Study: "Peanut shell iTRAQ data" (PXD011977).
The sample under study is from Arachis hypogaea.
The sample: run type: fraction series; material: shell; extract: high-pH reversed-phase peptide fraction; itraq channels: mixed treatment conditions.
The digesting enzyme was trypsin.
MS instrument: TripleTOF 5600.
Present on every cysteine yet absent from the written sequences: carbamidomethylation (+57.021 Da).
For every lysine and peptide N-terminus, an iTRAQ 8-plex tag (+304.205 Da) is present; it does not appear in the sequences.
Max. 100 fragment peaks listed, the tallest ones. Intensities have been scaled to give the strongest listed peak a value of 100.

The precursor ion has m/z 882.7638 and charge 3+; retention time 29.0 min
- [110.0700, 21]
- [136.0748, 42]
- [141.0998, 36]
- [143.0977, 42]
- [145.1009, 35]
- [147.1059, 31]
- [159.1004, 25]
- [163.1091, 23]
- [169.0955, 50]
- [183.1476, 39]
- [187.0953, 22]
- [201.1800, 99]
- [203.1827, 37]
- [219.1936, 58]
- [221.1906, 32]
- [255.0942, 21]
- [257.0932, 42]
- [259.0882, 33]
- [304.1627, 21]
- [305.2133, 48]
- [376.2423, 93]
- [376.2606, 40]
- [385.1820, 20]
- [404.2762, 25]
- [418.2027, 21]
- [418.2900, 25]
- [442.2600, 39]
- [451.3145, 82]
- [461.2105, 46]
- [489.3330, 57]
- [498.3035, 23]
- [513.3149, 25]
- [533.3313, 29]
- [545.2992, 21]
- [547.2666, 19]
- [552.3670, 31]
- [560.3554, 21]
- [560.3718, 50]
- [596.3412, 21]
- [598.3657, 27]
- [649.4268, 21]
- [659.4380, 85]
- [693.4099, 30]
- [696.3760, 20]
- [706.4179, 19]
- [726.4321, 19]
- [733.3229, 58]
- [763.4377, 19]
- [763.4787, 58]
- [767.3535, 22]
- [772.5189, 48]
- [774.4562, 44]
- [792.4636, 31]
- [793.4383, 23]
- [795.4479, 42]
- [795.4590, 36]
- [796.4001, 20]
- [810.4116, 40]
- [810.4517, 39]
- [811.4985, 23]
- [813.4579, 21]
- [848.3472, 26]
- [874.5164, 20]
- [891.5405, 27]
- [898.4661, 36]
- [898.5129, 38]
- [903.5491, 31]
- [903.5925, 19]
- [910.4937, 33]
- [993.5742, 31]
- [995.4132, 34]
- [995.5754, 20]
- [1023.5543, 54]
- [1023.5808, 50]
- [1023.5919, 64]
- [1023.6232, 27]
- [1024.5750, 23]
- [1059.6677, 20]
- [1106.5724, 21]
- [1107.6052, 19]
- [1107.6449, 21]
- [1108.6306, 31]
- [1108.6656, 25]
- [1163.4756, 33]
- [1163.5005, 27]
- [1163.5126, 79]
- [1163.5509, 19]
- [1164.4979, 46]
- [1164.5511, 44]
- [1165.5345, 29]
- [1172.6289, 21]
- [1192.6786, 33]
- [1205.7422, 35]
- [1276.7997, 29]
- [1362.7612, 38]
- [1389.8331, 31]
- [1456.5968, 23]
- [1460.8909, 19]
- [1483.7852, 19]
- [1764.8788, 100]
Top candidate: HVGQSPLPAYEPAFDWENER
Match probability: 99%
Other contenders: none found
Molecular formula: C113[13C]7H172N31[15N]O36
Explained intensity: 18%
Backbone bonds with an ion: 12 of 19
Measured neutral mass: 2645.270 Da
Fragment assignments:
y9 1163.5126
b7 1023.5919
y5 733.3229
tag ion 305.2133
immonium Y 136.0748
b5-H2O 795.4479
y7 995.4132
b6 910.4937
b3 598.3657
y6 848.3472
b9^2 596.3412
immonium H 110.0700
y2 304.1627
y3 418.2027
b5 813.4579
b11 1483.7852
b4 726.4321
b18-NH3^2 1163.5509